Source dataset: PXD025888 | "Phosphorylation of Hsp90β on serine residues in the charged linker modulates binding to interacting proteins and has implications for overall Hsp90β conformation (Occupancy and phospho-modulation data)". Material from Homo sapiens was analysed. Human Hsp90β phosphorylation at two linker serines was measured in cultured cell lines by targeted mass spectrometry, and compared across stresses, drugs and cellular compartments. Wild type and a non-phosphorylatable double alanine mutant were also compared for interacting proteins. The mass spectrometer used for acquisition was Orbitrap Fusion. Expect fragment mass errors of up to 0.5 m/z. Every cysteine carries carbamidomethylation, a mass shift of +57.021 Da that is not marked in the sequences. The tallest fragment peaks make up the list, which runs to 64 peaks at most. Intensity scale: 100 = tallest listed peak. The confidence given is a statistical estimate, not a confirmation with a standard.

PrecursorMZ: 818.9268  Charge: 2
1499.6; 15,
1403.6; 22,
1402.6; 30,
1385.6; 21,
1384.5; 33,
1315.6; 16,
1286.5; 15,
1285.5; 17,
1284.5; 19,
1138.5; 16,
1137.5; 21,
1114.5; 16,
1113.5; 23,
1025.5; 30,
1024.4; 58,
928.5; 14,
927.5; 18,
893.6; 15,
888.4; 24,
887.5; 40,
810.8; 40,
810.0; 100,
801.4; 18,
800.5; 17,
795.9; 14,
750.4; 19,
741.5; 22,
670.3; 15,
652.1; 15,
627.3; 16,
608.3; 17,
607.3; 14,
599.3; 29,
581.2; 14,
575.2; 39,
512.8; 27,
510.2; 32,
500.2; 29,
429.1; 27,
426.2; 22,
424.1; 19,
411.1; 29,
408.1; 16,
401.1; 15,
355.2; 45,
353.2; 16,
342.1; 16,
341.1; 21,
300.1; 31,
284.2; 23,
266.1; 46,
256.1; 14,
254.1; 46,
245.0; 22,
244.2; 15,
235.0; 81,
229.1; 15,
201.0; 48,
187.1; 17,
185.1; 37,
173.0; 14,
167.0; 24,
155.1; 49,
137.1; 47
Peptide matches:
1. AEVEALHSSGMTAVVK(+8)	0.99
Mods: a heavy SILAC label on K16 | Monoisotopic mass: 1635.8382 Da | Backbone bonds with an ion: 11 of 15 | Species: Homo sapiens
Annotation:
1499.6; 15 <n/a>,
1403.6; 22 <n/a>,
1402.6; 30 <n/a>,
1385.6; 21 <n/a>,
1384.5; 33 <n/a>,
1315.6; 16 <n/a>,
1286.5; 15 <n/a>,
1285.5; 17 <b13 M+1>,
1284.5; 19 <b13>,
1138.5; 16 <y11 M+1>,
1137.5; 21 <y11>,
1114.5; 16 <n/a>,
1113.5; 23 <n/a>,
1025.5; 30 <y10 M+1>,
1024.4; 58 <y10>,
928.5; 14 <n/a>,
927.5; 18 <n/a>,
893.6; 15 <n/a>,
888.4; 24 <y9 M+1>,
887.5; 40 <y9>,
810.8; 40 <n/a>,
810.0; 100 <parent-H2O^2>,
801.4; 18 <n/a>,
800.5; 17 <y8>,
795.9; 14 <n/a>,
750.4; 19 <b7>,
741.5; 22 <n/a>,
670.3; 15 <n/a>,
652.1; 15 <n/a>,
627.3; 16 <n/a>,
608.3; 17 <n/a>,
607.3; 14 <b12^2>,
599.3; 29 <n/a>,
581.2; 14 <n/a>,
575.2; 39 <n/a>,
512.8; 27 <y10^2>,
510.2; 32 <n/a>,
500.2; 29 <b5>,
429.1; 27 <b4>,
426.2; 22 <n/a>,
424.1; 19 <y4>,
411.1; 29 <b4-H2O>,
408.1; 16 <n/a>,
401.1; 15 <a4>,
355.2; 45 <n/a>,
353.2; 16 <y3>,
342.1; 16 <n/a>,
341.1; 21 <n/a>,
300.1; 31 <b3>,
284.2; 23 <n/a>,
266.1; 46 <n/a>,
256.1; 14 <n/a>,
254.1; 46 <y2>,
245.0; 22 <n/a>,
244.2; 15 <n/a>,
235.0; 81 <n/a>,
229.1; 15 <n/a>,
201.0; 48 <b2>,
187.1; 17 <n/a>,
185.1; 37 <n/a>,
173.0; 14 <a2>,
167.0; 24 <n/a>,
155.1; 49 <y1>,
137.1; 47 <y1-H2O>